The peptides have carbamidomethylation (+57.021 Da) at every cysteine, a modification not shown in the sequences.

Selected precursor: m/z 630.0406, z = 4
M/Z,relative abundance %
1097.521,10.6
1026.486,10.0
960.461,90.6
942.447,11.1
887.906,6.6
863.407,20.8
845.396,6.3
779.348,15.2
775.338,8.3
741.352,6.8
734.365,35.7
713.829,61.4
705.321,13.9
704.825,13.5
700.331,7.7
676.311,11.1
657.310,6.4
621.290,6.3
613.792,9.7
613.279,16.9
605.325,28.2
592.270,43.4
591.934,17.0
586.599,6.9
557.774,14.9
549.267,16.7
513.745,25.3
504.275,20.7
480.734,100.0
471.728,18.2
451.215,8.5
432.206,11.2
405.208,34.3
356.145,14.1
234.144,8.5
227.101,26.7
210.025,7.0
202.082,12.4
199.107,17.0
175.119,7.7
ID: KHSVSVDSADAQSGGMPEETVGNSK
Certainty: 0.90
Elemental formula: C101H165N31O42S
Error: -4.6 ppm
Stretches of unproven order: K1-D10, Q12-G15, G22-N23, S24-K25
Peak assignments: [(480.734, "y9^2"), (960.461, "y9"), (713.829, "b15^2"), (734.365, "y7"), (405.208, "y4"), (605.325, "y6"), (227.101, "int(PE)"), (513.745, "b10^2"), (863.407, "y8"), (504.275, "y5"), (471.728, "y9-18^2"), (199.107, "int(PE-28)"), (613.279, "int(PEETVG)"), (549.267, "b11^2"), (779.348, "b16^2"), (356.145, "int(PEE)"), (705.321, "b15-17^2"), (704.825, "b15-18^2"), (202.082, "int(NS)"), (432.206, "y8^2"), (676.311, "b14-18^2"), (942.447, "y9-18"), (1097.521, "b11"), (1026.486, "b10"), (234.144, "y2"), (845.396, "y8-18")]

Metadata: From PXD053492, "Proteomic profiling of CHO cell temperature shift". The biological material was derived from Cricetulus griseus. Recorded for this sample: strain: CHO-K1 (monoclonal antibody producing); material: cells; medium: SFM-II; treatment: 37 °C (no shift). The enzyme used for digestion was trypsin. Note that the data were acquired on Orbitrap Eclipse with HCD fragmentation.